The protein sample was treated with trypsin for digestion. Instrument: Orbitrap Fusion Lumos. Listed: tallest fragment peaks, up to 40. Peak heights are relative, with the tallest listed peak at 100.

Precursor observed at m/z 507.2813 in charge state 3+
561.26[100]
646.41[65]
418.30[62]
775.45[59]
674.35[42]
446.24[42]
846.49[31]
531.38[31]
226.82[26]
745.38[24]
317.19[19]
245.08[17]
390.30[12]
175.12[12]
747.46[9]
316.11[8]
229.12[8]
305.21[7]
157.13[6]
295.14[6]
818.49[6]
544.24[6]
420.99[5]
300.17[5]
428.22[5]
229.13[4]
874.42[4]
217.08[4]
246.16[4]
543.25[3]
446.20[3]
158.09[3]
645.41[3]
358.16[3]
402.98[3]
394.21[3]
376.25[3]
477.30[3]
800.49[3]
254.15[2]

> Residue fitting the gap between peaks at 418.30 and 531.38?
Gap 113.08: leucine or isoleucine (L/I), residue mass 113.08.

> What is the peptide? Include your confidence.
- (+304.21)-LIDEAIDEAAR, 99%

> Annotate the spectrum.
{"y1-NH3": 158.09, "y1": 175.12, "internal DE-CO": 217.08, "internal ID": 229.12, "y2-NH3": 229.13, "internal DE": 245.08, "y2": 246.16, "y3-NH3": 300.17, "whole tag": 305.21, "internal DEA": 316.11, "y3": 317.19, "internal IDE": 358.16, "a1": 390.30, "b1": 418.30, "y4-H2O": 428.22, "y4": 446.24, "b2": 531.38, "y5-H2O": 543.25, "y5-NH3": 544.24, "y5": 561.26, "b3": 646.41, "y6": 674.35, "y7": 745.38, "a4": 747.46, "b4": 775.45, "a5": 818.49, "b5": 846.49, "y8": 874.42}